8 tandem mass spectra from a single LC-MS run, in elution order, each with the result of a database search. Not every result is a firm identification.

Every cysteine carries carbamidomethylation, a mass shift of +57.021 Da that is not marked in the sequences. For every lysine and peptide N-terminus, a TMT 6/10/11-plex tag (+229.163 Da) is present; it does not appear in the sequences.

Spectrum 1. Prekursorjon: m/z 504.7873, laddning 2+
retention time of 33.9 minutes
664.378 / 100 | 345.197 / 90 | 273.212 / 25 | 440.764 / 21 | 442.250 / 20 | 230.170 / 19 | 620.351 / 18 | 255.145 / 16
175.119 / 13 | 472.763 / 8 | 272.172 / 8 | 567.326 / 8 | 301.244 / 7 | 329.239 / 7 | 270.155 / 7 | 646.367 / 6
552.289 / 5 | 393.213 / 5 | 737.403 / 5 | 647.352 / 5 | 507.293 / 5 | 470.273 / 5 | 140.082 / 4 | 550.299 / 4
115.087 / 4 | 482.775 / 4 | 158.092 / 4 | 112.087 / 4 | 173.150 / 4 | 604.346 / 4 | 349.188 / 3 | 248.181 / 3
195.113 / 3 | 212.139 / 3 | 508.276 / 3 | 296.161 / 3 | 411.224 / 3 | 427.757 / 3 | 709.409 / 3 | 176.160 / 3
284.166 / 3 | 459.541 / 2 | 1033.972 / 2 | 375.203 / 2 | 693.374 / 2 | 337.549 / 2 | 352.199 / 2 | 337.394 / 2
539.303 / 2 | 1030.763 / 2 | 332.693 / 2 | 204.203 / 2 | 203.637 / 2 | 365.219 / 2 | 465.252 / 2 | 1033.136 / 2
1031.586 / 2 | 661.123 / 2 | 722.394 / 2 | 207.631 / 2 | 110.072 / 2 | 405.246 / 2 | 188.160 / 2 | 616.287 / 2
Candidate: DPPPTPR 70%
Observed mass: 1007.560 Da
Ions assigned: 112.087 -> imm. R-NH3, 158.092 -> y1-NH3, 175.119 -> y1, 195.113 -> internal PP, 230.170 -> intact tag, 255.145 -> y2-NH3, 272.172 -> y2, 284.166 -> y5++, 296.161 -> internal PPT, 332.693 -> y6++, 345.197 -> b1, 393.213 -> internal PPPT, 442.250 -> b2, 470.273 -> y4, 539.303 -> b3, 550.299 -> y5-NH3, 567.326 -> y5, 646.367 -> y6-H2O, 647.352 -> y6-NH3, 664.378 -> y6, 709.409 -> a5, 737.403 -> b5

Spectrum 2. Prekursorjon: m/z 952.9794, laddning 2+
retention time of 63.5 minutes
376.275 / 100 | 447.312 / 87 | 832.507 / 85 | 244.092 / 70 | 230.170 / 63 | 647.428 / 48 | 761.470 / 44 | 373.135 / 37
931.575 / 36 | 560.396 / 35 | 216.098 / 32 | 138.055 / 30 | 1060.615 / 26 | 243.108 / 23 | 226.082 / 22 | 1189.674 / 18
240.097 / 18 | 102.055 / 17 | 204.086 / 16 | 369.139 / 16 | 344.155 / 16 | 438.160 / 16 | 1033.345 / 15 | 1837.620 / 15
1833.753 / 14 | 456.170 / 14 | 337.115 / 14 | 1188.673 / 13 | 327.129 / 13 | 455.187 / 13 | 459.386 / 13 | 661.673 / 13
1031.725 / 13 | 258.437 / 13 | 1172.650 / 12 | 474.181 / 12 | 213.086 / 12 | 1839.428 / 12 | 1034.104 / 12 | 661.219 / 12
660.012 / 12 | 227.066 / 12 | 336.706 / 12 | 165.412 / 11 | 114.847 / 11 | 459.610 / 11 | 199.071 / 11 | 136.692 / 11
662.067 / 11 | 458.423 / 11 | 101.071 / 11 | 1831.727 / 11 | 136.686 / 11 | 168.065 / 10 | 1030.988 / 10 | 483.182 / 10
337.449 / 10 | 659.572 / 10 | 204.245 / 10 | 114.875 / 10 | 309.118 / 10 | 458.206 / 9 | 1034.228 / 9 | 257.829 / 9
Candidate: none found
Observed mass: 1903.944 Da

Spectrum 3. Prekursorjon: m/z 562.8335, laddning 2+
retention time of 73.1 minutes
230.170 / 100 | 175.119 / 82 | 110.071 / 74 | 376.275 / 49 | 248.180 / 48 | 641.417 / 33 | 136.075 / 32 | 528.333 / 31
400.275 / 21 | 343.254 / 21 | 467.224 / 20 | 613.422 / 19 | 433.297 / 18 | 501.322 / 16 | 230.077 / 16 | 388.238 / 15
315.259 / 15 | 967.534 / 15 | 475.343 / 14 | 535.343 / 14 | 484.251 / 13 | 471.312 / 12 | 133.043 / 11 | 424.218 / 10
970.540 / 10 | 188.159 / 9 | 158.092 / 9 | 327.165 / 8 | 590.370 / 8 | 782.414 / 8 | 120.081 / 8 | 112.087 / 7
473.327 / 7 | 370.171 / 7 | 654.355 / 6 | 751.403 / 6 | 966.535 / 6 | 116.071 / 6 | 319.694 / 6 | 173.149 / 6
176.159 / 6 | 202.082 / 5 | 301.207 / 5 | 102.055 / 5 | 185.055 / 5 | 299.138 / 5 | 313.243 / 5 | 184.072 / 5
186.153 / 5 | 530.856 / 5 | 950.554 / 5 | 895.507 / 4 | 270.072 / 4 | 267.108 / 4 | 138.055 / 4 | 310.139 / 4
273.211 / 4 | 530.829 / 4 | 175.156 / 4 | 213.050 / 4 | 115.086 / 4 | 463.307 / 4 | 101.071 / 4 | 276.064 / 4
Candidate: LQGLPPDR 60%
Observed mass: 1123.652 Da
Ions assigned: 101.071 -> imm. Q, 112.087 -> imm. R-NH3, 158.092 -> y1-NH3, 175.119 -> y1, 230.170 -> intact tag, 310.139 -> internal PPD, 315.259 -> a1, 343.254 -> b1, 370.171 -> y3-NH3, 467.224 -> y4-NH3, 471.312 -> b2, 484.251 -> y4, 528.333 -> b3, 613.422 -> a4, 641.417 -> b4, 654.355 -> y6, 782.414 -> y7, 950.554 -> b7

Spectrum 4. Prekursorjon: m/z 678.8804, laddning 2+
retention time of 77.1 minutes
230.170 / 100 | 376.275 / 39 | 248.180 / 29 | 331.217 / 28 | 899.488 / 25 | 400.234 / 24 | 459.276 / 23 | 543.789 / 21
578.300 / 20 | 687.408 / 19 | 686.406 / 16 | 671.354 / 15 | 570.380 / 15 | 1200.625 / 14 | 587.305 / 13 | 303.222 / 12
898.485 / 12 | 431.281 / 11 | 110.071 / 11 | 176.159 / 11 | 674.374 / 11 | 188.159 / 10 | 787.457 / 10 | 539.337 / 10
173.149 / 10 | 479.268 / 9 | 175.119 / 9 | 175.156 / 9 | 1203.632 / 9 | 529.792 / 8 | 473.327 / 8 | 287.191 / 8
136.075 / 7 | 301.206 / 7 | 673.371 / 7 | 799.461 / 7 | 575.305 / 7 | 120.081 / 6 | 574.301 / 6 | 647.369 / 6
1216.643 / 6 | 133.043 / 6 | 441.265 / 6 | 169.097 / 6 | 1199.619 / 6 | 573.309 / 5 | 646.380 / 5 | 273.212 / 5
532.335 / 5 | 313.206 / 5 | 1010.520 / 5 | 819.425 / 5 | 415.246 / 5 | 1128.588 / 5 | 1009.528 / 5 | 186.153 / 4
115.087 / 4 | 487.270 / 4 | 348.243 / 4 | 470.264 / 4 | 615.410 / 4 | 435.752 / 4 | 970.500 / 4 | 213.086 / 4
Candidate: TQPDFYK 65%
Observed mass: 1355.746 Da
Ions assigned: 120.081 -> imm. F, 136.075 -> imm. Y, 230.170 -> intact tag, 303.222 -> a1, 331.217 -> b1, 376.275 -> y1, 431.281 -> a2, 441.265 -> b2-H2O, 459.276 -> b2, 539.337 -> y2, 671.354 -> b4, 686.406 -> y3, 898.485 -> y5
Probable second peptide in the scan: AGESVLPPK, 2+, precursor 678.42. Ions: 473.327 -> y2, 487.270 -> b3, 570.380 -> y3, 574.301 -> b4, 673.371 -> b5

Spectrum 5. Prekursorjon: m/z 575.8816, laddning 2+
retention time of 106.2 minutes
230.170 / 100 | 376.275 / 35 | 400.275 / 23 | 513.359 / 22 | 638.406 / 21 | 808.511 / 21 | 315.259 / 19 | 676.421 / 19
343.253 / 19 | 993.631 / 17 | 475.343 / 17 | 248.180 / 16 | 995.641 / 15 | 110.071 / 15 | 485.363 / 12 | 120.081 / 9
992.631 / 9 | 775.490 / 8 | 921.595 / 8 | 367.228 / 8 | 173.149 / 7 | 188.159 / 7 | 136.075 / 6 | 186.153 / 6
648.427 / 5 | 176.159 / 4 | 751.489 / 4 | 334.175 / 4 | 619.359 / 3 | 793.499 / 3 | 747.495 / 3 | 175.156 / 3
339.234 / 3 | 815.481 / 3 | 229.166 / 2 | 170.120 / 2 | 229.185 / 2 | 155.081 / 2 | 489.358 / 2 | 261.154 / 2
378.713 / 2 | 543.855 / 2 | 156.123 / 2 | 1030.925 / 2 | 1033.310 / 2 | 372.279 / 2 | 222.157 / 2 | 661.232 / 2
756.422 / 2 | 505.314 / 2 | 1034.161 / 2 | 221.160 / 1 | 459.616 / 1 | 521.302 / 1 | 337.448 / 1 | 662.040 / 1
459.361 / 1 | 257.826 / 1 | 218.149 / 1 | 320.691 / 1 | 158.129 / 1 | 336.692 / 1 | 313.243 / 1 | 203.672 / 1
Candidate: not identified
Observed mass: 1149.749 Da

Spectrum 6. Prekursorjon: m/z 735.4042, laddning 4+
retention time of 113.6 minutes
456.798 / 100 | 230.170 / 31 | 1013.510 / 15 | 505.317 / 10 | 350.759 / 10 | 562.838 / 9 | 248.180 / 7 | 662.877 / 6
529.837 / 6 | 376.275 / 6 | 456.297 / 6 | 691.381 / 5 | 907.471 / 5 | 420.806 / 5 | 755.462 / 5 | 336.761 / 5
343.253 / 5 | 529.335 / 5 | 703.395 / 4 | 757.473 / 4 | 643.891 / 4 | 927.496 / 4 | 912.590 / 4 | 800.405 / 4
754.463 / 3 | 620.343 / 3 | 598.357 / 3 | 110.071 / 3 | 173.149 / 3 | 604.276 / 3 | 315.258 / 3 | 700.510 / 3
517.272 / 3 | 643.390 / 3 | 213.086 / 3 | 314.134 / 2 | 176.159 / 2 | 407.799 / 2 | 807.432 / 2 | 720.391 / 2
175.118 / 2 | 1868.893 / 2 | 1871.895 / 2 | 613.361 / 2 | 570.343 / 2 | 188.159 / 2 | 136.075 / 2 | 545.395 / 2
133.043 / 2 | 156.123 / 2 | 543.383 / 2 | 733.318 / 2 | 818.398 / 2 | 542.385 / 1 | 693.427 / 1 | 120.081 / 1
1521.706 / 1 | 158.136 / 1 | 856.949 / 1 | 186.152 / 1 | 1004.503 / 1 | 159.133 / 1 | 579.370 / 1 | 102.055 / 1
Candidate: no reliable match
Observed mass: 2937.588 Da

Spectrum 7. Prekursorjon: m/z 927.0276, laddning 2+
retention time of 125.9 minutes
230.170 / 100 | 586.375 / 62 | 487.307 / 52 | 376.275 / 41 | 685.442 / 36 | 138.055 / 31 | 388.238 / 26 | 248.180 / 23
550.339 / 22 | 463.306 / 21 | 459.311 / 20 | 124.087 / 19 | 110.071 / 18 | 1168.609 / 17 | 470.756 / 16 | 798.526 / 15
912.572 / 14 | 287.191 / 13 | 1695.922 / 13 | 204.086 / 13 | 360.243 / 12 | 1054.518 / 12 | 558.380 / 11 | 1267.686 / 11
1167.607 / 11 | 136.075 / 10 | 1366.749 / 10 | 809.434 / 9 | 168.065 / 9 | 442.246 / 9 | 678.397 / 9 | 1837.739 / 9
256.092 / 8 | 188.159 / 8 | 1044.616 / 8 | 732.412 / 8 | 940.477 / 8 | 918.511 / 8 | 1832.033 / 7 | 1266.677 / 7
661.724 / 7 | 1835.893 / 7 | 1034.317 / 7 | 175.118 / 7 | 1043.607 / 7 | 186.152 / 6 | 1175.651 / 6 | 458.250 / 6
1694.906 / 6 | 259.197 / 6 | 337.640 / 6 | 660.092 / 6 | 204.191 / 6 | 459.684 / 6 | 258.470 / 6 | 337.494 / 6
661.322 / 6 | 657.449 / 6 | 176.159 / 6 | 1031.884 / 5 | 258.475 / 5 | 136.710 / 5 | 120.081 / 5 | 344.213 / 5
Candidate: unassigned
Observed mass: 1852.041 Da

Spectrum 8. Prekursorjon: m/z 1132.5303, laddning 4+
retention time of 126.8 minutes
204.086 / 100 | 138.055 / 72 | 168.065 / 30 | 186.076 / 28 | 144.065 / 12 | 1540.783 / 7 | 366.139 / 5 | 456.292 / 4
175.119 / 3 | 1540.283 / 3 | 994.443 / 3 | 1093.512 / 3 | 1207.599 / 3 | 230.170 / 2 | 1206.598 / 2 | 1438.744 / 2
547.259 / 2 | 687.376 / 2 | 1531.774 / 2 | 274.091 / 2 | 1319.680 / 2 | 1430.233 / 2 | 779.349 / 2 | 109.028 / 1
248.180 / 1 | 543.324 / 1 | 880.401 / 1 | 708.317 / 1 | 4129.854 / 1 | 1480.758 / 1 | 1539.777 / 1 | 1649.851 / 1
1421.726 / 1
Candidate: unknown
Observed mass: 4526.092 Da

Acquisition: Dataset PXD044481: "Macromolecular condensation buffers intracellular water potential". Organism: Mus musculus. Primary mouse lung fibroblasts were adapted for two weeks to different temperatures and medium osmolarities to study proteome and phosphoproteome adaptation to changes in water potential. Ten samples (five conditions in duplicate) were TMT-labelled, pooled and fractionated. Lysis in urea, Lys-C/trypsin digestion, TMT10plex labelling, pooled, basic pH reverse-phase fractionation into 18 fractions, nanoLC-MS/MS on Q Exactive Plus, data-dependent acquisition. Conditions of this sample: material: primary lung fibroblasts; tmt channels: control, hypoosmotic, hyperosmotic, low temperature, high temperature (duplicates) mixed in one run. enzyme=trypsin. Ions fragmented via HCD.